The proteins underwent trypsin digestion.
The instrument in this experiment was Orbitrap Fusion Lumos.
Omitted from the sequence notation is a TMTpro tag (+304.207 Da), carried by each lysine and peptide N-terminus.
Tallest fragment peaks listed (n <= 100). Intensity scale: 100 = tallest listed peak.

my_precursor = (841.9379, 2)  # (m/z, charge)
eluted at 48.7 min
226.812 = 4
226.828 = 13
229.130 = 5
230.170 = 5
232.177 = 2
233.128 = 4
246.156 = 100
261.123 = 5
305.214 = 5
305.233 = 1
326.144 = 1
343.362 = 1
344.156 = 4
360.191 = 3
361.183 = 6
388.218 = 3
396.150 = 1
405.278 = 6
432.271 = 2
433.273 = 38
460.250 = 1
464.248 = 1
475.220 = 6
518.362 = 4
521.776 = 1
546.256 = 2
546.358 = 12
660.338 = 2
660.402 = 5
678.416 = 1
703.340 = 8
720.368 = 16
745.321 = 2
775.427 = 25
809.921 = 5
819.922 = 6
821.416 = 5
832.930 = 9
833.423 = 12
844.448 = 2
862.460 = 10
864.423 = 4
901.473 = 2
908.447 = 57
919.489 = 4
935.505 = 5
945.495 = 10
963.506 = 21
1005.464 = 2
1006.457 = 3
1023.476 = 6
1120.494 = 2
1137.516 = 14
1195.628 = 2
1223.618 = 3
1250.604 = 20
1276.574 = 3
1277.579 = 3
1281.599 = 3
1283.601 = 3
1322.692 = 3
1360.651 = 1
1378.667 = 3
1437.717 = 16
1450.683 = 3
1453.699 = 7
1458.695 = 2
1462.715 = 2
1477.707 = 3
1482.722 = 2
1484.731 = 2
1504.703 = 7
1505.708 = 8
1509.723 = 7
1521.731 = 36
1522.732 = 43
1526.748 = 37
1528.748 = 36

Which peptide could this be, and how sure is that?
QINDSTPYVDAR
Est. probability: 99%

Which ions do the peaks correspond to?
{"y2": 246.156, "y3": 361.183, "y4": 460.250, "y6": 720.368, "y7": 821.416, "y8": 908.447, "y9": 1023.476, "y10": 1137.516, "y11": 1250.604, "b1": 433.273, "b2": 546.358, "b3": 660.402, "b4": 775.427, "b5": 862.460, "b6": 963.506, "b8": 1223.618, "b9": 1322.692, "b10": 1437.717, "y2-17": 229.130, "y3-17": 344.156, "y6-17": 703.340, "y9-18": 1005.464, "y9-17": 1006.457, "y10-17": 1120.494, "b5-18": 844.448, "b6-18": 945.495, "a1": 405.278, "a2": 518.362, "a8": 1195.628, "parent-18^2": 832.930, "parent-17^2": 833.423, "internal PY-28": 233.128, "internal PY": 261.123, "internal PYV": 360.191, "internal PYVD": 475.220, "internal PYVDA": 546.256, "tag ion": 305.214}

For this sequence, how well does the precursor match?
With a calculated m/z of 841.9371, the error comes to +1.0 ppm.